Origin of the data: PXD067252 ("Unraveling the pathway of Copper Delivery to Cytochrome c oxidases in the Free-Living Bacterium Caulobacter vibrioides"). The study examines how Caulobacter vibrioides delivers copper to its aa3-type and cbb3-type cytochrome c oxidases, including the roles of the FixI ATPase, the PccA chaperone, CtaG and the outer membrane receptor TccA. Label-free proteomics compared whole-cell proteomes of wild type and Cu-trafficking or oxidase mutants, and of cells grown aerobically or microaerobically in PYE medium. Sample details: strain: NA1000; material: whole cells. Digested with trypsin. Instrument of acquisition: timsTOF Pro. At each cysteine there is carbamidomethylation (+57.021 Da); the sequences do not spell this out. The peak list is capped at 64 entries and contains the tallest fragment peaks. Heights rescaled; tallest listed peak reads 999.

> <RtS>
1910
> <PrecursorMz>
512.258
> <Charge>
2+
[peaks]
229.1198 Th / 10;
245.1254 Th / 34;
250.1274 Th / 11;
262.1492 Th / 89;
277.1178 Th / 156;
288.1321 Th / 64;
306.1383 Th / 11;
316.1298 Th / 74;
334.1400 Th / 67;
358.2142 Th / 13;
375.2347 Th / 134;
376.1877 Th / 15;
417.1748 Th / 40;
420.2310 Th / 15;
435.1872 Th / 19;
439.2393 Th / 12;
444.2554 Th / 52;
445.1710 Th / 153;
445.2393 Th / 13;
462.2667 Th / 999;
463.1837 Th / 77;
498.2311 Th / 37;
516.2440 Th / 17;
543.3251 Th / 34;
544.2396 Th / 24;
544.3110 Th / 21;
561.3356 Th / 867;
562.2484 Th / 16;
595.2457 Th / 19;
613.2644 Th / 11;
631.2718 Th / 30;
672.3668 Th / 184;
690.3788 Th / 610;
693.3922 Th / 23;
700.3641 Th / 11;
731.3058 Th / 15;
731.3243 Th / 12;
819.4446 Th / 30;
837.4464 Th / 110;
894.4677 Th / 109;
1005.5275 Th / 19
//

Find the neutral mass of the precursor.
Taking the proton mass 1.00728 off the m/z and then multiplying by 2 gives 1022.501 Da.

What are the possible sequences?
- EGFEVSISR (confidence 99%)

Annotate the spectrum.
[(262.1492, "y2"), (375.2347, "y3"), (462.2667, "y4"), (561.3356, "y5"), (690.3788, "y6"), (837.4464, "y7"), (894.4677, "y8"), (334.1400, "b3"), (463.1837, "b4"), (562.2484, "b5"), (245.1254, "y2-NH3"), (444.2554, "y4-H2O"), (445.2393, "y4-NH3"), (543.3251, "y5-H2O"), (544.3110, "y5-NH3"), (672.3668, "y6-H2O"), (316.1298, "b3-H2O"), (445.1710, "b4-H2O"), (544.2396, "b5-H2O"), (631.2718, "b6-H2O"), (435.1872, "a4"), (229.1198, "int EV"), (277.1178, "int FE"), (376.1877, "int FEV")]

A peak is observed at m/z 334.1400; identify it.
mz=334.1400; ion=b3; description=the first 3 residues (EGF), charge 1+

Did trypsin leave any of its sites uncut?
No site was missed.